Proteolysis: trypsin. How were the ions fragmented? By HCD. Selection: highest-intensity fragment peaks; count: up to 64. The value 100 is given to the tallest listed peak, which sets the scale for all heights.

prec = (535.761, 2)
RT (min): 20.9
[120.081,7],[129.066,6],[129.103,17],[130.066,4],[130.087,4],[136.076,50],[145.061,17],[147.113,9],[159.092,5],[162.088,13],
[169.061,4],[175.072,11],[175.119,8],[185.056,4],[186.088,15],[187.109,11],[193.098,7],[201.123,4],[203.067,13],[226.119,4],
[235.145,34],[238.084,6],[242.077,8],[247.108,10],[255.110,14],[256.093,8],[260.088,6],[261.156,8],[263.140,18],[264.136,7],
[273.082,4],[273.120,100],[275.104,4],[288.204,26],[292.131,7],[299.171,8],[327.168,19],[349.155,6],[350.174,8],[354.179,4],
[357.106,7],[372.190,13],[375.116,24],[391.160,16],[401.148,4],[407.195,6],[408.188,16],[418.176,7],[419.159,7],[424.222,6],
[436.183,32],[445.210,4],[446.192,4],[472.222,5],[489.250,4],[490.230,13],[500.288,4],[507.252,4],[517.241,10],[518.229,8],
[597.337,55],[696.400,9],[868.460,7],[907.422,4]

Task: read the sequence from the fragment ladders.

The precursor sits at m/z 535.761 with charge 2+, so the neutral mass is 1069.507 Da.

The y ladder begins at 19.018 (water plus a proton) and is read from the C-terminus:
y1 175.119: +156.101 = R
y2 288.204: +113.085 = L/I
y4 500.288: +212.084 = a gap that fits D + P (order open)
y5 597.337: +97.049 = P
y6 696.400: +99.063 = V
y8 868.460: +172.060 = a gap that fits D + G (order open)
Mass difference, last y ion to MH+: 202.05 = a gap that fits D + S (order open)

b ladder from the N-terminus, baseline proton = 1.007:
b2 203.067: +202.060 = a gap that fits A + M, or D + S (order open)
b3 260.088: +57.021 = G
b4 375.116: +115.028 = D

Putting the steps together: [gap 202.060]GDVP[gap 212.084]LR. This is not a full sequence. Read L as L or I.

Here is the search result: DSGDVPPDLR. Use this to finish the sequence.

- DS: calculated 202.059, observed 202.060
- PD: calculated 212.080, observed 212.084
Peptide mass: 1069.504 Da (calculated).

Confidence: confident, 99%
Assignments: 175.07 (a2) | 175.12 (y1) | 185.06 (b2-18) | 203.07 (b2) | 242.08 (b3-18) | 260.09 (b3) | 288.20 (y2) | 299.17 (y5(2+)) | 357.11 (b4-18) | 375.12 (b4) | 500.29 (y4) | 597.34 (y5) | 696.40 (y6) | 868.46 (y8)